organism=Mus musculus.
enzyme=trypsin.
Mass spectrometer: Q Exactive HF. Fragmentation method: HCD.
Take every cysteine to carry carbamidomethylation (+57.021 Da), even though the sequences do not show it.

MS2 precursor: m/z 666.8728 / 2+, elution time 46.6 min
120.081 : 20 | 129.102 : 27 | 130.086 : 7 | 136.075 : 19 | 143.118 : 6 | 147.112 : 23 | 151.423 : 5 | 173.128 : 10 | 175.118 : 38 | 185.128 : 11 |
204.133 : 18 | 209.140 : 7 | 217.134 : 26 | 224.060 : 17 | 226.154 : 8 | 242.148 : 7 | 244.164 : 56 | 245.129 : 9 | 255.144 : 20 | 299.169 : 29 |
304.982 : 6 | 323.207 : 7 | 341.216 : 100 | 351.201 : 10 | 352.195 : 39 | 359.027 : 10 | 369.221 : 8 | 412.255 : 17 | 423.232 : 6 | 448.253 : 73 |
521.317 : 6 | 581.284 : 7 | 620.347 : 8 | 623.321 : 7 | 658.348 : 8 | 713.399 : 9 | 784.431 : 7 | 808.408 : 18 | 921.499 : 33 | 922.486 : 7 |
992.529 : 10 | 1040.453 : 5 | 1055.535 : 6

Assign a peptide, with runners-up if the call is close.
LANLHAMGIAPPK [firm]

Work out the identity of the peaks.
{"y1-H2O": 129.102, "y1-NH3": 130.086, "y1": 147.112, "b2": 185.128, "y2-H2O": 226.154, "GIA internal": 242.148, "y2": 244.164, "b3": 299.169, "y3-H2O": 323.207, "y3": 341.216, "b4": 412.255, "b6": 620.347, "y7": 713.399, "y8": 784.431, "b8": 808.408, "b9": 921.499, "b10": 992.529}

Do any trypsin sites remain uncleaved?
Count: 0.